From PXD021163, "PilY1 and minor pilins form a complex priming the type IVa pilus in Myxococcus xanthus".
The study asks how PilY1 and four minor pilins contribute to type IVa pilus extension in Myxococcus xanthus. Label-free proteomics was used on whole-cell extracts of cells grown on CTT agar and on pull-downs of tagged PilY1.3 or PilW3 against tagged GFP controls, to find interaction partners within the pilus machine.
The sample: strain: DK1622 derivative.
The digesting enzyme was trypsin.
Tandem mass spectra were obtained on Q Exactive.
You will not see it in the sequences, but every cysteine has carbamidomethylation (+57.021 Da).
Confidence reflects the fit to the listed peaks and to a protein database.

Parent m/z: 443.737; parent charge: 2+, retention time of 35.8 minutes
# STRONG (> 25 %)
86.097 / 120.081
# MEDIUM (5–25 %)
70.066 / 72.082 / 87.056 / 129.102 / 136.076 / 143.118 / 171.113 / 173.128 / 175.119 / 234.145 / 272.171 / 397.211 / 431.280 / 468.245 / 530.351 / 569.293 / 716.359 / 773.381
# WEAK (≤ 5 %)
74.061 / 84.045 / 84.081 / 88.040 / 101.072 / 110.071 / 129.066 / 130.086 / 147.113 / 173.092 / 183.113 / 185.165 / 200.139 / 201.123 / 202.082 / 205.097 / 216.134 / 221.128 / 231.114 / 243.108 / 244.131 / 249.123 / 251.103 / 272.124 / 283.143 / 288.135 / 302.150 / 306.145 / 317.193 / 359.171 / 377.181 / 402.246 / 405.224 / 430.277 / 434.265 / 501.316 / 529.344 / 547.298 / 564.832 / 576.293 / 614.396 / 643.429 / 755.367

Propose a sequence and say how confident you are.
LGFTAYSK (confident, 99%)

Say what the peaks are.
147.11: y1, 234.15: y2, 397.21: y3, 468.25: y4, 569.29: y5, 716.36: y6, 773.38: y7, 171.11: b2, 129.10: y1-H2O, 130.09: y1-NH3, 216.13: y2-H2O, 755.37: y7-H2O, 143.12: a2, 173.09: int(TA), 205.10: int(GF), 221.13: int(FT-CO), 231.11: int(FT-H2O), 249.12: int(FT), 251.10: int(YS), 288.14: int(GFT-H2O), 306.15: int(GFT), 377.18: int(GFTA), 74.06: Imm-T, 84.08: Imm-K-NH3, 86.10: Imm-L/I, 120.08: Imm-F, 136.08: Imm-Y
Apparently also in the isolation window: GANLVLAAR, 2+, precursor 442.77. Ions: 129.07: b2, 175.12: y1, 243.11: b3, 317.19: y3, 430.28: y4, 529.34: y5